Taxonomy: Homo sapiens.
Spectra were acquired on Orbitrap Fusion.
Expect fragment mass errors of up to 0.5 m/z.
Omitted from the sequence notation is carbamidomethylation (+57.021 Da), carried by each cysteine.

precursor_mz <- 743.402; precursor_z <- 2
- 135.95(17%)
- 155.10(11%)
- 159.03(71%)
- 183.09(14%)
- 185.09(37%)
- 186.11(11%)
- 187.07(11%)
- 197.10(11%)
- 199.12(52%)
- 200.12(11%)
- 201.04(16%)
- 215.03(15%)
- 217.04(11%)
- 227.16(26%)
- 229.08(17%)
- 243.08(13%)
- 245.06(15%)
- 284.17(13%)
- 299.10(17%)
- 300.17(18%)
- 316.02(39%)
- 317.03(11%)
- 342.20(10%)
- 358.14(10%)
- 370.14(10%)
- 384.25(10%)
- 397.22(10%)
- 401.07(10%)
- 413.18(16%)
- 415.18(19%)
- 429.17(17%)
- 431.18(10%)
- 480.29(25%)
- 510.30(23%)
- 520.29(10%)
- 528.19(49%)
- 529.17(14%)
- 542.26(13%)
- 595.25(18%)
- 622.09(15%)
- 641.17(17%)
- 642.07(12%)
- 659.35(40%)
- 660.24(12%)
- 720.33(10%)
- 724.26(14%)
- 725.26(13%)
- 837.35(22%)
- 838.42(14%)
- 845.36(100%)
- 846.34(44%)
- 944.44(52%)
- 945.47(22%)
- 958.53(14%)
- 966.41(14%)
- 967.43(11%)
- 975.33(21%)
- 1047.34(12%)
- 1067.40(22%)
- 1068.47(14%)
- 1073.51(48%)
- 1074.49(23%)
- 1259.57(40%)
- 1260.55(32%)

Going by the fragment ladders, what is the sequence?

Precursor: m/z 743.402; charge: 2+; neutral mass: 1484.789 Da.

In the y series, reading runs from the C-terminus and begins at water plus a proton (19.018):
y(n) 185.09: +166.07 = residues left unassigned
y(n) 284.17: +99.08 = V
y(n) 431.18: +147.01 = F
y(n) 528.19: +97.01 = P
y(n) 659.35: +131.16 = M
y(n) 845.36: +186.01 = W
y(n) 944.44: +99.08 = V
y(n) 1073.51: +129.07 = E
y(n) 1259.57: +186.06 = W
The last y ion falls 226.23 short of MH+, which corresponds to possibly E + P, or L/I + L/I (order not shown)

b series, reading in from the N-terminus, initial value a proton (1.007):
b2 227.16: +226.15 = possibly E + P, or L/I + L/I (order not shown)
b3 413.18: +186.02 = W
b4 542.26: +129.08 = E
b(n) 958.53: +416.27 = residues left unassigned

These singly charged ions give only part of the sequence: <226.15>WEVWMPFV<166.07>.

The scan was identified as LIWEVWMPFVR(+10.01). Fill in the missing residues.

226.15 = LI (calculated 226.168)
166.07 = R(+10.01) (calculated 166.109)
Peptide mass: 1484.788 Da (calculated).

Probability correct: 99%
Annotation: 159.03 -> Imm-W, 185.09 -> y1, 199.12 -> a2, 227.16 -> b2, 284.17 -> y2, 413.18 -> b3, 431.18 -> y3, 510.30 -> y4-H2O, 528.19 -> y4, 529.17 -> y4 isotope, 542.26 -> b4, 659.35 -> y5, 660.24 -> y5 isotope, 845.36 -> y6, 846.34 -> y6 isotope, 944.44 -> y7, 945.47 -> y7 isotope, 958.53 -> b7, 1073.51 -> y8, 1074.49 -> y8 isotope, 1259.57 -> y9, 1260.55 -> y9 isotope